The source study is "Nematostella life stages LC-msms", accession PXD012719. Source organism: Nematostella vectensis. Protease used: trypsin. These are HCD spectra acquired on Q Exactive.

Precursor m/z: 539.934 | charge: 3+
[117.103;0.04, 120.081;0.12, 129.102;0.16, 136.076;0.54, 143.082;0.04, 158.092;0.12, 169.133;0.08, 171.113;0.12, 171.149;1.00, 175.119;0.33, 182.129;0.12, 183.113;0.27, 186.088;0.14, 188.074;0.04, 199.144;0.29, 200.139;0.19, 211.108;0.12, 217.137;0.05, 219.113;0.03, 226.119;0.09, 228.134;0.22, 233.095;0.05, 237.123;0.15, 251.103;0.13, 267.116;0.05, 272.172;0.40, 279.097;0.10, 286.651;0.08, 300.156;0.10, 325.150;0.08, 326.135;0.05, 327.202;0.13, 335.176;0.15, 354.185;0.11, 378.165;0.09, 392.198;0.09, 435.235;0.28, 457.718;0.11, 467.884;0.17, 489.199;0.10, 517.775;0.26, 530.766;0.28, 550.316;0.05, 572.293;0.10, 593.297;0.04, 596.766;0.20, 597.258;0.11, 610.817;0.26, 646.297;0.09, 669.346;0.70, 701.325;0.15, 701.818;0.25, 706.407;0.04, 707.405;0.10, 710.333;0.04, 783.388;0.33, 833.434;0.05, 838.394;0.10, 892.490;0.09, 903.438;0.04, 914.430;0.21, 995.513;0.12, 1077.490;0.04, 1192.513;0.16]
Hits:
* VVQVDYMNPHYPR (confidence 99%)
Elemental formula: C73H108N20O20S; Intensity explained: 63%; Bonds covered: 11 of 12; Protein's organism: Nematostella vectensis
Peaks accounted for: a2 = 171.149; y5 = 669.346; imm(Y) = 136.076; y2 = 272.172; y6 = 783.388; y1 = 175.119; b2 = 199.144; y3 = 435.235; y11-NH3^2 = 701.818; int. VQ = 228.134; y7 = 914.430; y9^2 = 596.766; int. VQ-CO = 200.139; y9 = 1192.513; y11-H2O^2 = 701.325; y5^2 = 335.176; int. DY-CO = 251.103; b3 = 327.202; y1-NH3 = 158.092; y7^2 = 457.718; int. DY = 279.097; y4 = 572.293; y10^2 = 646.297; y6^2 = 392.198; int. VDY = 378.165; y4^2 = 286.651; y8 = 1077.490; y11^2 = 710.333